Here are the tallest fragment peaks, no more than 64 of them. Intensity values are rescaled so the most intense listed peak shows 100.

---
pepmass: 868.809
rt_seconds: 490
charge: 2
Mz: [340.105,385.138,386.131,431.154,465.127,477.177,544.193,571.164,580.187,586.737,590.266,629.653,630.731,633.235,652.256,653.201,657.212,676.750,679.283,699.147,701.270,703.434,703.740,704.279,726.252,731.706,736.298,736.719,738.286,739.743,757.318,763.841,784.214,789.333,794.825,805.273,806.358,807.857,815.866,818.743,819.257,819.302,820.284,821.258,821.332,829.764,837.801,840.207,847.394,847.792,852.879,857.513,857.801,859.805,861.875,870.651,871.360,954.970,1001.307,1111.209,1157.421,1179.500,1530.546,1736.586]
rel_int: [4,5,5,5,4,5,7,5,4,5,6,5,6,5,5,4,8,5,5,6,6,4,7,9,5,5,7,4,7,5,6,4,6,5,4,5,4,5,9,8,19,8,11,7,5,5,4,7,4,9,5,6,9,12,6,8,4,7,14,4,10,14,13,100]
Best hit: (cam)-TTC(cam)C(cam)RPSC(cam)SSGSC(cam)C(cam)
Reliability: 40%
Other contenders: none in contention
Precursor neutral mass: 1735.603 Da
Annotated peaks:
m/z 465.127: y4-H2O
m/z 580.187: b4
m/z 736.298: b5
m/z 859.805: parent-H2O++
m/z 1001.307: y9
m/z 1157.421: y10
m/z 1736.586: parent

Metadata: Organism: Mus musculus. The protease here was trypsin. Tandem mass spectra were obtained on Q Exactive HF by means of CID fragmentation.